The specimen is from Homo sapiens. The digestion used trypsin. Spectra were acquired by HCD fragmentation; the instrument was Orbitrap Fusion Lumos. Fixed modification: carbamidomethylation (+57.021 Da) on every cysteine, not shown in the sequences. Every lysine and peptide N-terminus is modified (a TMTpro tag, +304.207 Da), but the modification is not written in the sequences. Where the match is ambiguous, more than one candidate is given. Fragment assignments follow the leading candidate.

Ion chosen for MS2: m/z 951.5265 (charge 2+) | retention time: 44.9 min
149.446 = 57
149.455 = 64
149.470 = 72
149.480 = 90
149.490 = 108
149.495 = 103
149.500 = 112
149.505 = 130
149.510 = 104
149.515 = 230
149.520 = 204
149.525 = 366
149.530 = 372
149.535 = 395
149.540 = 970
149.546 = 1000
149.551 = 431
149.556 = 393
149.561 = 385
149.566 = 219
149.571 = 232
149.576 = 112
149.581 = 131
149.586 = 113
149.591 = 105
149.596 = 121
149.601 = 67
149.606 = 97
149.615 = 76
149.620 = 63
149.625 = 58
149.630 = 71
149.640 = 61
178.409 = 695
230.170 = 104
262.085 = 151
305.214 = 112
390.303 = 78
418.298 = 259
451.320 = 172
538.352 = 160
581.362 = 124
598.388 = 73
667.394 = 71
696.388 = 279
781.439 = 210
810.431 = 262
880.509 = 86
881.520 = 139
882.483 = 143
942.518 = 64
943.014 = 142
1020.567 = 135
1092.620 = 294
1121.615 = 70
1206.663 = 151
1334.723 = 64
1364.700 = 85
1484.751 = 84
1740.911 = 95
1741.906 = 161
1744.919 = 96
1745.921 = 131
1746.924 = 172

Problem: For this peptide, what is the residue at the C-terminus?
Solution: The residue is lysine (K).

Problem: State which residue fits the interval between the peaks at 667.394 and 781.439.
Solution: The separation is 114.045, consistent with asparagine (N) at residue mass 114.043.

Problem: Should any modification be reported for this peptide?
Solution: No.

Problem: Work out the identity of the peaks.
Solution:
1092.62	y7
696.39	b3
810.43	b4
418.30	b1
781.44	y4
451.32	y1
538.35	y2
1206.66	y8
882.48	y5
943.01	p-NH3++
1020.57	b6
581.36	b2
305.21	cleaved tag
1364.70	b9
1484.75	y10
390.30	a1
667.39	y3
1121.62	b7
942.52	p-H2O++

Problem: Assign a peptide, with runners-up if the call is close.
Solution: LYDNPLTNESK
Confidence in the match: 0.99
Runners-up: n/a

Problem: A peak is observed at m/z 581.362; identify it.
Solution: The m/z 581.362 peak is b2, meaning the first 2 residues (LY), charge 1+.

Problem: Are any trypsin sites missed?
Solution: Missed cleavages: none.

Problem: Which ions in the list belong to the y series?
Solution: y1, y2, y3, y4, y5, y7, y8 and y10.

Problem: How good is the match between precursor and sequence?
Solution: Using the theoretical m/z of 951.5268, one obtains an error of -0.4 ppm.